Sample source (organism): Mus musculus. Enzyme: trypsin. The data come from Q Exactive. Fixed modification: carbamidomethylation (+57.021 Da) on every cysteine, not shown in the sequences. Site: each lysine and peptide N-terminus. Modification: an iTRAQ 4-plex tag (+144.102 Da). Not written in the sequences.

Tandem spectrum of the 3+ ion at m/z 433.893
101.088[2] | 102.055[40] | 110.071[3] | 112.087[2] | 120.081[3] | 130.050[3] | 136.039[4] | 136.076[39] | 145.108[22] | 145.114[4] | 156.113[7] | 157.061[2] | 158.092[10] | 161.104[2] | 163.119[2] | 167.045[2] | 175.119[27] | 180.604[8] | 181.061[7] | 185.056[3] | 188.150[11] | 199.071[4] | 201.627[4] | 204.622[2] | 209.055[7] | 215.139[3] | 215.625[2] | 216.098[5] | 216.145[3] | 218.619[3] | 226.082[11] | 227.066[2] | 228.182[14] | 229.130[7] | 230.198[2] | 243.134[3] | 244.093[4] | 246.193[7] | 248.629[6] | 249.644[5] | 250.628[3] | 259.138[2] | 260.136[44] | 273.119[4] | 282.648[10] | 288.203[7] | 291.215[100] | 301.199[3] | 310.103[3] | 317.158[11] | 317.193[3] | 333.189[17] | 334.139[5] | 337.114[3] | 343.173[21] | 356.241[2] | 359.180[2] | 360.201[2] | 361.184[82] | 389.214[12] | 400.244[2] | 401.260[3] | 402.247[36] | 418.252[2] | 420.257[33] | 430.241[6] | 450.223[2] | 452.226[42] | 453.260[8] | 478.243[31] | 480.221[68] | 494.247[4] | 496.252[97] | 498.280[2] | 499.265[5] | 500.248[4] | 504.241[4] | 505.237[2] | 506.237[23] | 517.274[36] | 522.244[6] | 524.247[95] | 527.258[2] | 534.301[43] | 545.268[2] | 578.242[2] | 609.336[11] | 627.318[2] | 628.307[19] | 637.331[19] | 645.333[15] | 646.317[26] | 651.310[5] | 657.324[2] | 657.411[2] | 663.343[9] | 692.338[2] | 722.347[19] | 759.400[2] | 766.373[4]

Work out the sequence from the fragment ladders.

Precursor at m/z 433.893 and 3+, hence neutral mass 1298.657 Da.

y-ion series, C-terminus onward, starting at 19.018 (water plus a proton):
y1 291.215: +272.197 = K(+144.10)
y2 420.257: +129.042 = E
y3 534.301: +114.044 = N
y4 663.343: +129.042 = E
From the final y ion to the full peptide (MH+): 636.32 = a stretch of undetermined residues

b ladder (N-terminus first), start = proton (1.007):
b1 260.136: +259.129 = D with the terminal +144.10
b2 361.184: +101.048 = T
b3 524.247: +163.063 = Y
b4 637.331: +113.084 = L/I
b5 766.373: +129.042 = E
From the final b ion to the whole peptide (MH+ minus water): 515.28 = a stretch of undetermined residues

Answer: the peptide is DTYLENEK, with calculated mass 1298.660 Da. Caveat: nothing in these steps tells L from I.

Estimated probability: 0.99
Peak labels:
y(1): 291.215
a(3): 496.252
b(3): 524.247
b(2): 361.184
b(1): 260.136
y(3): 534.301
imm E: 102.055
imm Y: 136.076
y(3)-NH3: 517.274
y(2)-H2O: 402.247
y(2): 420.257
y(4)-NH3: 646.317
b(3)-H2O: 506.237
cleaved tag: 145.108
b(2)-H2O: 343.173
b(4): 637.331
a(2): 333.189
y(4)-H2O: 645.333
int EN-H2O: 226.082
a(4): 609.336
y(4): 663.343
int EN-CO: 216.098
b(5): 766.373
y(2)-H2O 2+: 201.627
int EN: 244.093
int LE-CO: 215.139
int LE: 243.134
y(3)-NH3 2+: 259.138
y(5)-NH3: 759.400